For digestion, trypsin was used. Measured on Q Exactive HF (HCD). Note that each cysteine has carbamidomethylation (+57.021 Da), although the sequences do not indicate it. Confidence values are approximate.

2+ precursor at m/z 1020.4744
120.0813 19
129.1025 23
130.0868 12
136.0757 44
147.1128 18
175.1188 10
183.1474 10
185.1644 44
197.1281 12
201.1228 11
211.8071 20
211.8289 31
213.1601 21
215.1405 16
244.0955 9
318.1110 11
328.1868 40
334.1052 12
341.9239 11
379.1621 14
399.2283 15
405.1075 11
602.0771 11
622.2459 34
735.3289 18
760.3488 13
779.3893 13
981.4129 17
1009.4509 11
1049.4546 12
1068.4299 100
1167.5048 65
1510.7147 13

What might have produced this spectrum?
IVDAMTELVSMDICEDAK - 99%

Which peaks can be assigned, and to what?
147.1128 [y1]; 622.2459 [y5]; 735.3289 [y6]; 981.4129 [y8]; 1068.4299 [y9]; 1167.5048 [y10]; 213.1601 [b2]; 328.1868 [b3]; 399.2283 [b4]; 760.3488 [b7]; 129.1025 [y1-H2O]; 130.0868 [y1-NH3]; 201.1228 [y2-NH3]; 185.1644 [a2]; 318.1110 [int DAM]; 334.1052 [int SMD]; 405.1075 [int CED]